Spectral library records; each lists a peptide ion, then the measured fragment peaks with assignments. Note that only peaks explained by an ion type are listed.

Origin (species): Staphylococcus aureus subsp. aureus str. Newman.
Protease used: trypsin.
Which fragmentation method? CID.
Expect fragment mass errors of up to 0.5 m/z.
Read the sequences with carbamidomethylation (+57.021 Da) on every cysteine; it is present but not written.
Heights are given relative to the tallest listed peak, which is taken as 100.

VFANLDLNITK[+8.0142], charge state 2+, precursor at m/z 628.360
219.1 13 a2+
247.1 16 b2+
256.3 7 y2+
318.2 6 b3+
369.3 3 y3+
415.3 4 b4-NH3+
432.3 5 b4+
483.4 12 y4+
505.4 2 y9++
517.4 3 a5+
528.3 11 b5-NH3+
545.4 13 b5+
578.9 21 y10++
596.4 16 y5+
597.5 4 y5+ iso1
619.3 15 precursor-H2O++
643.4 5 b6-NH3+
660.5 4 b6+
711.5 61 y6+
712.5 2 y6+ iso1
756.5 7 b7-NH3+
773.6 5 b7+
824.6 25 y7+
887.6 4 b8+
938.6 41 y8+
1000.6 10 b9+
1009.7 100 y9+
1083.7 4 b10-H2O+
1084.7 5 b10-NH3+
1101.8 3 b10+
1156.8 5 y10+
Assignment confidence: very high, 99%